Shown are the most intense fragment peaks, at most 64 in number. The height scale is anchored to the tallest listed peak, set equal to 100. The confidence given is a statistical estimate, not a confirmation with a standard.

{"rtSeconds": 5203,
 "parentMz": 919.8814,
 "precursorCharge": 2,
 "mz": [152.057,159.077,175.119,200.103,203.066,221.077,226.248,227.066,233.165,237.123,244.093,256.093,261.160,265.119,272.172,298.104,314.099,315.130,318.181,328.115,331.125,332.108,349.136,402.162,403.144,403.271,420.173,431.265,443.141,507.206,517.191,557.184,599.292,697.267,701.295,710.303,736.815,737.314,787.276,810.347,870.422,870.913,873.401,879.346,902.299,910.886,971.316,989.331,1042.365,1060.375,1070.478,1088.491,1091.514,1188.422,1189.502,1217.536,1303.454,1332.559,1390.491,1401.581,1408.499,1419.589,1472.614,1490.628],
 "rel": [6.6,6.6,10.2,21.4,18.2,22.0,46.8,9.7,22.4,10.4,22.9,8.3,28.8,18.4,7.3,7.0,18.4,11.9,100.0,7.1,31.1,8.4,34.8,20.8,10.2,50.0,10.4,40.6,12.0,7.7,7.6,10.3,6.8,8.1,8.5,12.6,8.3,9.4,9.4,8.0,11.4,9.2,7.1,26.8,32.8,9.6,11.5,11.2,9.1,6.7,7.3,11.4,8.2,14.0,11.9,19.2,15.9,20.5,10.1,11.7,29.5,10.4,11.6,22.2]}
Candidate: IFGLPDDDNTEDSAQDS (very high)
Modified residues: none
Molecular formula: C75H111N19O35
Theoretical neutral mass: 1837.7490 Da
Explained intensity: 63%
Cleavages seen: 10 of 16
Order not fixed by the main ion series: I1-F2, P5-D8, N9-T10, D16-S17
Peaks accounted for: 159.077 int. SA | 200.103 int. AQ | 203.066 y2-H2O | 221.077 y2 | 233.165 a2 | 244.093 int. QD | 261.160 b2 | 315.130 int. AQD | 318.181 b3 | 328.115 int. PDD | 331.125 y3-H2O | 332.108 y3-NH3 | 349.136 y3 | 402.162 y4-H2O | 403.144 y4-NH3 | 403.271 a4 | 420.173 y4 | 431.265 b4 | 443.141 int. PDDD | 507.206 y5 | 557.184 int. PDDDN | 873.401 b8 | 910.886 precursor-H2O^2+ | 1070.478 b10-H2O | 1088.491 b10 | 1217.536 b11 | 1332.559 b12 | 1390.491 y13-H2O | 1401.581 b13-H2O | 1408.499 y13 | 1419.589 b13 | 1472.614 b14-H2O | 1490.628 b14

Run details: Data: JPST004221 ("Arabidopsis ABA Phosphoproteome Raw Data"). The sample was prepared from Arabidopsis thaliana. Sample details: strain: Col-0; genotype: wild type; material: root; treatment: abscisic acid (ABA); dose: 50 µM; time: 0 min; extract: phosphopeptide enrichment (HAMMOC). Digestion enzyme: trypsin. Spectra were acquired by HCD fragmentation; the instrument was Q Exactive.